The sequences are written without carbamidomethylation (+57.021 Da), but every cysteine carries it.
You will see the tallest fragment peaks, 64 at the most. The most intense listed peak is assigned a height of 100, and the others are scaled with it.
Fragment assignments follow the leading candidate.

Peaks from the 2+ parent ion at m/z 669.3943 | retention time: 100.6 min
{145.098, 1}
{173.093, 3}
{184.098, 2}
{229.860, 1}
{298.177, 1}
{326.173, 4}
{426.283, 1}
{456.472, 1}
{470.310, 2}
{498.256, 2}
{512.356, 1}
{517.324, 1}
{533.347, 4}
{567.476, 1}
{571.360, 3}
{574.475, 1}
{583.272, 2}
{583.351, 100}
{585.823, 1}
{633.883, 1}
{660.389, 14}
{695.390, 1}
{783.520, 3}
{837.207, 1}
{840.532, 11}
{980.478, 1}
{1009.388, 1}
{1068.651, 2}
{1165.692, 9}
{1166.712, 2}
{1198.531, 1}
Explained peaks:
y10²⁺ 583.351
precursor-H2O²⁺ 660.389
y8 840.532
y10 1165.692
b6-NH3²⁺ 326.173
y7 783.520
y5 571.360
b2 173.093
y4 470.310
y9 1068.651
b4 498.256
int. VTP 298.177
y11²⁺ 633.883
a2 145.098
Putative IDs: {"ATPK(succ)GLVTPVVR": "strong, 90%"}
Cleavages seen: 7 of 11 | From protein: Dihydrolipoyllysine-residue succinyltransferase component of 2-oxoglutarate dehydrogenase complex, mitochondrial (KGD2, P19262) | Residues: 333-344 | Species: Saccharomyces cerevisiae | Peptide ends: one end was not made by the enzyme | Residues the ladder does not order: L6-V7, P9-R12

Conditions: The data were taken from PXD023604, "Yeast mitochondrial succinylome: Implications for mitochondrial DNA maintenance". The sample was prepared from Saccharomyces cerevisiae. The sample: material: mitochondria (mitoplasts); genotype: wild type; extract: anti-succinyllysine enrichment. Digestion of the proteins employed trypsin. The mass spectrometer used was LTQ Orbitrap Elite, with HCD as the fragmentation method.